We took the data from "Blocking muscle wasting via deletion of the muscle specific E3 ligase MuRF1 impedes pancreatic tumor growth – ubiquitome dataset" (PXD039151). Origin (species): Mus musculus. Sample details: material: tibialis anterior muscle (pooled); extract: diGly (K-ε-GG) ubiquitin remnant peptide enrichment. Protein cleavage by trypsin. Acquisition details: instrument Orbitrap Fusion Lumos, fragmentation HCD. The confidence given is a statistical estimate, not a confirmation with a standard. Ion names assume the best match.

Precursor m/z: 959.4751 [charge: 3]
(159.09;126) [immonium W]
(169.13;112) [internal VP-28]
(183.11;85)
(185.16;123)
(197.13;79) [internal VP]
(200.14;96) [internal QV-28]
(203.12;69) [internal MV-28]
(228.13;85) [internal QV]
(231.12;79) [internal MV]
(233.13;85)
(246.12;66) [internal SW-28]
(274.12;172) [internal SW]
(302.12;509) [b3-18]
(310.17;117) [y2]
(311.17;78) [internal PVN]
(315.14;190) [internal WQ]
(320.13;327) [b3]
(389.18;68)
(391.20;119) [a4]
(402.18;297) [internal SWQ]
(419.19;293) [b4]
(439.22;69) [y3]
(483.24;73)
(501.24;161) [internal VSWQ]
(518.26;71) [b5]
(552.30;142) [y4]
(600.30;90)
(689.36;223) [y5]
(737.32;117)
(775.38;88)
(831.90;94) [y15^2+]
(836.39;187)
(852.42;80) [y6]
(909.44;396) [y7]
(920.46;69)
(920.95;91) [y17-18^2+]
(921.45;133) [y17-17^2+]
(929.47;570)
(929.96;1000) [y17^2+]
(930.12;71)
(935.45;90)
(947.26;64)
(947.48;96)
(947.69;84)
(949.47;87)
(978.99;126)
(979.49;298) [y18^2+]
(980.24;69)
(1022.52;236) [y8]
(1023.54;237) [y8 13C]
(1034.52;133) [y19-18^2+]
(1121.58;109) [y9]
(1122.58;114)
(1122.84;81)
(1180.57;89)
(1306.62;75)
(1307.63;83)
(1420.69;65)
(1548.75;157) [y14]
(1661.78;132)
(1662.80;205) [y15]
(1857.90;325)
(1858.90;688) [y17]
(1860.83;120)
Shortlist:
1. STMVVSWQVPVNDGGSQ[Ammonia-loss]VIGYHLEYK | unlikely
2. STMVVSWQVPVN[Ammonia-loss]DGGSQVIGYHLEYK | unlikely
The doubt is over which residue is modified.
Precursor neutral mass: 2875.403 Da